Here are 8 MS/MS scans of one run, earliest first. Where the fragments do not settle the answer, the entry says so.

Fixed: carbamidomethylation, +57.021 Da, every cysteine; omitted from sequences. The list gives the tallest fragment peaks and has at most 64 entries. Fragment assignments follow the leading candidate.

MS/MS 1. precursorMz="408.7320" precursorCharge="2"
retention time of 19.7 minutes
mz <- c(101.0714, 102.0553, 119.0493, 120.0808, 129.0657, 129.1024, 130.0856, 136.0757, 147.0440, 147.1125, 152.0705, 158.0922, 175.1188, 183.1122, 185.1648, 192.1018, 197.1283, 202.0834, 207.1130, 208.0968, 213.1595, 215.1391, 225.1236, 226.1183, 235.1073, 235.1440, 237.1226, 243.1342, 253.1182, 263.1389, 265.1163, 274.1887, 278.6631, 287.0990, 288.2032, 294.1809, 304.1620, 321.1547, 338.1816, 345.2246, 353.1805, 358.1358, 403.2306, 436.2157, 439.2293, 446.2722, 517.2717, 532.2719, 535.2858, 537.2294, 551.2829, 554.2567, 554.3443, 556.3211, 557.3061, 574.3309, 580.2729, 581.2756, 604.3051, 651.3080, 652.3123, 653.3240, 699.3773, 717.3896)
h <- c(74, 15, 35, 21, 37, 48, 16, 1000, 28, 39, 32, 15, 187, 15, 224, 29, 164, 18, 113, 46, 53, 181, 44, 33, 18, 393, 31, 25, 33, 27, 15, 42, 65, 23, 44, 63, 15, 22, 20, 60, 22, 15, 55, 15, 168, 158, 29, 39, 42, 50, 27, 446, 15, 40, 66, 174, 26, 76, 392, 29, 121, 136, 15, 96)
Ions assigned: y1 at 175.12, y2 at 304.16, y3 at 403.23, y4 at 517.27, y5 at 604.31, y6 at 717.39, b2 at 213.16, y1-NH3 at 158.09, y6-H2O at 699.38, a2 at 185.16, E immonium at 102.06
ID: VLSNVER (95%)
Calculated mass: 815.4501 Da
Cleavages seen: 6 of 6

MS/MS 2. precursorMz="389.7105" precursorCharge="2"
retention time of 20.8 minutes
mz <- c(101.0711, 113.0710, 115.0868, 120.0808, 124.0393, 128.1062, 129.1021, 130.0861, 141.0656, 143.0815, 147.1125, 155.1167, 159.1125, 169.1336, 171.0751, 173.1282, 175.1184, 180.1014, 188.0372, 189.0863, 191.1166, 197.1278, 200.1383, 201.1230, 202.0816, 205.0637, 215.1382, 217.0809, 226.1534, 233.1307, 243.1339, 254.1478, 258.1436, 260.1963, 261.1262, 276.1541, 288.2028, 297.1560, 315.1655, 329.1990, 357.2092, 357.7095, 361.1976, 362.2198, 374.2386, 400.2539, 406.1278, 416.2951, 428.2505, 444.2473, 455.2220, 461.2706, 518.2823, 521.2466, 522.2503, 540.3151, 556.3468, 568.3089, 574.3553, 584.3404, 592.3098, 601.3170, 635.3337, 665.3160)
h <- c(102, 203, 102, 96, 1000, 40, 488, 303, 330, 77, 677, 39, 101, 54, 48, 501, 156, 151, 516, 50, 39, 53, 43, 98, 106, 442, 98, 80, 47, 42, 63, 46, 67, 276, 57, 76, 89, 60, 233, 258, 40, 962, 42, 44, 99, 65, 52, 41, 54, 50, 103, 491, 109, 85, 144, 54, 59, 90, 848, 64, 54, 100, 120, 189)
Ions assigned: y1 at 147.11, y2 at 260.20, y3 at 374.24, y4 at 461.27, y5 at 574.36, y6 2+ at 361.20, b2 at 205.06, y1-H2O at 129.10, y1-NH3 at 130.09, y3-NH3 at 357.21, y4-NH3 at 444.25, y5-H2O at 556.35, y6-CH4SO 2+ at 329.20, b2-CH4SO at 141.07, b3-CH4SO at 254.15, b5-CH4SO at 455.22, b6-CH4SO at 568.31, parent-CH4SO 2+ at 357.71, int LSN-H2O at 297.16, int LSN at 315.17, int LSNL at 428.25
ID: GM(+15.99)LSNLK (98%)
Calculated mass: 777.4055 Da
Cleavages seen: 6 of 6

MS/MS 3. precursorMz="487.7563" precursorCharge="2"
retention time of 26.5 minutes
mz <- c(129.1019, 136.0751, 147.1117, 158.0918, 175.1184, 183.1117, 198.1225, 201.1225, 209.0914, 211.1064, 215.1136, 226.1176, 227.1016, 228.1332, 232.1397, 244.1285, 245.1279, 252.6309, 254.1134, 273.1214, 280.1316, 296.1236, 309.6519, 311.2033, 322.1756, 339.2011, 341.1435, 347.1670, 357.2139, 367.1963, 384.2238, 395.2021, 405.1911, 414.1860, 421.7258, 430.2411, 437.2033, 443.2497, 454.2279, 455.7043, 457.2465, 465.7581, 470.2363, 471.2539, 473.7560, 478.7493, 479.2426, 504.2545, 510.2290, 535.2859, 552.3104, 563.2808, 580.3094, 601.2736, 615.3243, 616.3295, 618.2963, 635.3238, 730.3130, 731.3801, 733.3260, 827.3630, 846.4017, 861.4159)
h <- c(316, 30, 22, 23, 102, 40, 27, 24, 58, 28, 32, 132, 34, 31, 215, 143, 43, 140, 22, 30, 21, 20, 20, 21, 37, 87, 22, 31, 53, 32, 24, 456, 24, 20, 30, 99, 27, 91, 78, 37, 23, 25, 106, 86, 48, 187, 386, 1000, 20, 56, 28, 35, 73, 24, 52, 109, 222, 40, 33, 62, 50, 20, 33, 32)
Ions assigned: y1 at 175.12, y4 at 618.30, y4 2+ at 309.65, y5 at 731.38, y6 at 846.40, b2 at 244.13, b3 at 357.21, y1-NH3 at 158.09, y4-NH3 at 601.27, b2-H2O at 226.12, b2-NH3 at 227.10, b3-H2O at 339.20, parent-H2O 2+ at 478.75, parent-NH3 2+ at 479.24
ID: KDLQEWR (45%)
Likely interfering peptide: M(+15.99)PGYYDGR (2+, m/z 487.71): y2 at 232.14, y3 at 347.17, y4 at 510.23, y6 at 730.31, y7 at 827.36

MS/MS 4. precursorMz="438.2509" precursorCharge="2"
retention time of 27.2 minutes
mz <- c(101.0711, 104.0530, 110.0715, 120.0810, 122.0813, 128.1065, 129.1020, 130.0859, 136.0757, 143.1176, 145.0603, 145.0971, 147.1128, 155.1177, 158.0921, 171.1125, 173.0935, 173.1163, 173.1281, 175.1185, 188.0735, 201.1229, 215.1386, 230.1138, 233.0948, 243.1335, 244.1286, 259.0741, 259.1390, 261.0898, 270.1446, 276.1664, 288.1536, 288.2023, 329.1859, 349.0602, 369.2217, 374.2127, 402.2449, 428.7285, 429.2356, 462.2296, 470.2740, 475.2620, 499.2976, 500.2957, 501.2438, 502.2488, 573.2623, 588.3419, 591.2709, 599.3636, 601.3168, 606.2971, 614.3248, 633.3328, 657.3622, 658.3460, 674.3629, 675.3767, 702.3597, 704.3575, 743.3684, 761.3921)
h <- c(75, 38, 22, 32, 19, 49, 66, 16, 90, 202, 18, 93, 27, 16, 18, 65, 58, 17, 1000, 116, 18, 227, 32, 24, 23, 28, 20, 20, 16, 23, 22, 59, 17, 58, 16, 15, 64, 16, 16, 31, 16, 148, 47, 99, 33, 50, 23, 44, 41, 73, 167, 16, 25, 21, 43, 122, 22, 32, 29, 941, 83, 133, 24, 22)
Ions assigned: y1 at 175.12, y3 at 374.21, y4 at 475.26, y5 at 588.34, y6 at 675.38, b2 at 201.12, b3 at 288.15, y1-NH3 at 158.09, y6-H2O at 657.36, y6-NH3 at 658.35, y6-H2O 2+ at 329.19, b3-H2O at 270.14, a2 at 173.13, int LT at 215.14, int TQ at 230.11, Q immonium at 101.07
ID: TVSLTQAR (80%)
Likely interfering peptide: SGVYTPPR (2+, m/z 438.73): b2 at 145.06, b3 at 244.13, y3 at 369.22, y4 at 470.27, y5 at 633.33

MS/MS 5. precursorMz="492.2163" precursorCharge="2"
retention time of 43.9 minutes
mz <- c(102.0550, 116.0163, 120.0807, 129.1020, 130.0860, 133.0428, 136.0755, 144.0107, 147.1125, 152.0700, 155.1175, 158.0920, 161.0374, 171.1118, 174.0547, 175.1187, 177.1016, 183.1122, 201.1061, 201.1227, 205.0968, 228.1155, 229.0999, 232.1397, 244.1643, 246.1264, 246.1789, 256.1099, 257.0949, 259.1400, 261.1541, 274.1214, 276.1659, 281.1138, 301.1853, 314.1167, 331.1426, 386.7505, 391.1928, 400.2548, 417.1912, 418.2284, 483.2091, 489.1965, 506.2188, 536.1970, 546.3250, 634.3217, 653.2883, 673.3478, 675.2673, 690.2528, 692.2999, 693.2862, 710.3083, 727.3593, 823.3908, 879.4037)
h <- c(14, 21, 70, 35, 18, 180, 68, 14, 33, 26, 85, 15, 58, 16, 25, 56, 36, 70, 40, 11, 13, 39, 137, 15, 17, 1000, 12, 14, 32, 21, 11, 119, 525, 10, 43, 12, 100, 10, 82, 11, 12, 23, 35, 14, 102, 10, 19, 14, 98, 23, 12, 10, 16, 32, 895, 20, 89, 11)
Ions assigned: y1 at 175.12, y5 at 710.31, y6 at 823.39, b2 at 274.12, y1-NH3 at 158.09, y5-NH3 at 693.29, b2-H2O at 256.11, a1 at 133.04, a2 at 246.13, parent-H2O 2+ at 483.21
ID: CLMCIMR (30%)

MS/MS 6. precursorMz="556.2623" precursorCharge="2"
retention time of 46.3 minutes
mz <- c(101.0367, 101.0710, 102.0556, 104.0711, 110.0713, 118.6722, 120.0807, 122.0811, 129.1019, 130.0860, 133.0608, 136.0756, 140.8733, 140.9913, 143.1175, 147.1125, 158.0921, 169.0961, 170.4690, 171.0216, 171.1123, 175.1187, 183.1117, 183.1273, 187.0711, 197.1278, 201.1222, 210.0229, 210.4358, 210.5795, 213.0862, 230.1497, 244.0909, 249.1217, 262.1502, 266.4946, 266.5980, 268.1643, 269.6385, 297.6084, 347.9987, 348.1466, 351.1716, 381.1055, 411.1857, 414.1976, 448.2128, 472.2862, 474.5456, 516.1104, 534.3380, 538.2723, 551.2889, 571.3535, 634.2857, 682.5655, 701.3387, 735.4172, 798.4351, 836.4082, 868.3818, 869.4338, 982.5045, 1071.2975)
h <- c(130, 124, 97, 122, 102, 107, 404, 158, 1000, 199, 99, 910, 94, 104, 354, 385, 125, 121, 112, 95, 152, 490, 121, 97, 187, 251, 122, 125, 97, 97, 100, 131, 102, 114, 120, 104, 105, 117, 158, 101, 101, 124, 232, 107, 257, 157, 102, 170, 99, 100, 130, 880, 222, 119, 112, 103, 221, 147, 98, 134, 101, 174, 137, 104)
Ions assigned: -
ID: unknown

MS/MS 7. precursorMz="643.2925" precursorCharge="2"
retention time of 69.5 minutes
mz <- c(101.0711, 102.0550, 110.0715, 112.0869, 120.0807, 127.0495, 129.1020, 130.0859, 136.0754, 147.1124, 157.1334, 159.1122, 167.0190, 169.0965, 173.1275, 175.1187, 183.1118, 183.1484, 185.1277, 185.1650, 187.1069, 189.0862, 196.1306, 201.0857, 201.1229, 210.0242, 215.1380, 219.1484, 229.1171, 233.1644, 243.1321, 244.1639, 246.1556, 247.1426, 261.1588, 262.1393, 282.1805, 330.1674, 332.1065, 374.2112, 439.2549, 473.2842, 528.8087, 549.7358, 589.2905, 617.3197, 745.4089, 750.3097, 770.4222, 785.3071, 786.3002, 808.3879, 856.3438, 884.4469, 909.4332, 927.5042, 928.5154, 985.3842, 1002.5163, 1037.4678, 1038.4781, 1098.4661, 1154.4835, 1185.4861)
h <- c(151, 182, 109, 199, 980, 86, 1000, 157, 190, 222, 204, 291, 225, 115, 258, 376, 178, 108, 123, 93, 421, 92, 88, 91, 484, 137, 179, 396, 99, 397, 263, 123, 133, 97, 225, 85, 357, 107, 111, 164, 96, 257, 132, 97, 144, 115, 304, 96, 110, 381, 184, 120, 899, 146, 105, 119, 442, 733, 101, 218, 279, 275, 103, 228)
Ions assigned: -
ID: no confident match

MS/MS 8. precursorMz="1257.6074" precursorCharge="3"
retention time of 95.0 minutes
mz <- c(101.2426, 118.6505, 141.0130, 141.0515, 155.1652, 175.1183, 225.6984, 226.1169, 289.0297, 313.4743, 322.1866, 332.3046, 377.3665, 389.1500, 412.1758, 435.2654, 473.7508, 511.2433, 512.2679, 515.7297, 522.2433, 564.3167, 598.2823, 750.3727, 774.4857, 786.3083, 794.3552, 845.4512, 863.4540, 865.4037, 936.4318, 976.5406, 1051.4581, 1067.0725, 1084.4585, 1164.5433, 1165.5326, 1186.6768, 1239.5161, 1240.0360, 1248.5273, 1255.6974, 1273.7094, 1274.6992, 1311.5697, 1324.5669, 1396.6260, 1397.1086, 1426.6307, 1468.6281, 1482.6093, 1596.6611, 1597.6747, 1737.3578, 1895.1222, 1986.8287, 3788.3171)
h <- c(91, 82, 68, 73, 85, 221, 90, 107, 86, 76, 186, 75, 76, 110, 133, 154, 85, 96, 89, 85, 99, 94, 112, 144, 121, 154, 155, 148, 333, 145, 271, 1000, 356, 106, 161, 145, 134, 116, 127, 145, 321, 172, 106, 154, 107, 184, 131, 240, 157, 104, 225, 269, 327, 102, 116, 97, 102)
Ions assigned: -
ID: unknown
Several fragments fit a peptide of similar m/z: SDPVIHTLLPLSPQGEVCDINGTCLDAADDELFR (3+, m/z 1256.60): y1 at 175.12, y2 at 322.19, b5 at 512.27, y4 at 564.32, b7 at 750.37, y7 at 865.40, b9 at 976.54, b11 at 1186.68, b12 at 1273.71

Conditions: Sample organism: Marchantia polymorpha. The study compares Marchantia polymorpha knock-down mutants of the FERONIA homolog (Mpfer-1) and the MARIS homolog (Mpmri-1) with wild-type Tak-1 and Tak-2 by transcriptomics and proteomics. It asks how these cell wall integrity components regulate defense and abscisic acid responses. Experimental condition: run type: fraction series; material: thallus with rhizoids; pooled conditions: Tak-1, Tak-2, Mpfer-1, Mpmri-1; extract: strong cation exchange fractionation; fraction: SCX fraction 6. Protein digestion was performed with trypsin. Acquisition: HCD on Q Exactive Plus.